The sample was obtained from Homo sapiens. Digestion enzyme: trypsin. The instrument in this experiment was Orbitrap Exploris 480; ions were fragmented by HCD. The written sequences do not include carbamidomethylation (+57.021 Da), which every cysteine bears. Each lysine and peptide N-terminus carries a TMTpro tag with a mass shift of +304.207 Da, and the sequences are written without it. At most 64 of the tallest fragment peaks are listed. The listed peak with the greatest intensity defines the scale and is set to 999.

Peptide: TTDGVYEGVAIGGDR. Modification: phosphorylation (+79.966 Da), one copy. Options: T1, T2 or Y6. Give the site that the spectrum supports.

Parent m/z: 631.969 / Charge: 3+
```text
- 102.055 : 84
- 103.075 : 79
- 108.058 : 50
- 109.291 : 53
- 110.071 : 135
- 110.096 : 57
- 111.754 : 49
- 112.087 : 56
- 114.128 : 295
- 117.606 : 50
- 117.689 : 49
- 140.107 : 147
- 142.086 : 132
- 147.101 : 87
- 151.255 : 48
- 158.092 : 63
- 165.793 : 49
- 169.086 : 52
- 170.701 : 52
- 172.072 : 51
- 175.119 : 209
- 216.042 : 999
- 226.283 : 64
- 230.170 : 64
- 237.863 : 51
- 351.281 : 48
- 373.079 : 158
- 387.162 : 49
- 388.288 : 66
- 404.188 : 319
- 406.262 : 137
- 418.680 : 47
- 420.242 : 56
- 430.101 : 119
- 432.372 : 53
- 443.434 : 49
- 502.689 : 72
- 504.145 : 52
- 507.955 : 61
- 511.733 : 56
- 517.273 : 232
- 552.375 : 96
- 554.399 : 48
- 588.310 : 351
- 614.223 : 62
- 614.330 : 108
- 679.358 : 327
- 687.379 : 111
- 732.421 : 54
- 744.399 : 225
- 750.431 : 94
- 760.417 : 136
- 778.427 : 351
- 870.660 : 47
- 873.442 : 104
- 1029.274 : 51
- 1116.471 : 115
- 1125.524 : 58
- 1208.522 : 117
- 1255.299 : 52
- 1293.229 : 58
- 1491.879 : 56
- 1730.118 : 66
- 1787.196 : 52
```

On the basis of b4 at 679.358, b5 at 778.427 and y10 at 1116.471, the site that fits is Y6, not T2. Checked against b1 at 406.262, b4 at 679.358 and b5 at 778.427: Y6 fits, no fit for T1. The site is Y6, and the peptide is written TTDGVY[Phospho]EGVAIGGDR.

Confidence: 99%
Identified fragments:
216.042	Y(ph) immonium
778.427	b5
588.310	y6
679.358	b4
404.188	y4
517.273	y5
744.399	y8
175.119	y1
406.262	b1
760.417	b5-H2O
430.101	int. Y[Phospho]EG
1116.471	y10
687.379	y7
873.442	y9
750.431	a5
102.055	E immonium
158.092	y1-NH3
112.087	R-NH3 immonium
387.162	y4-NH3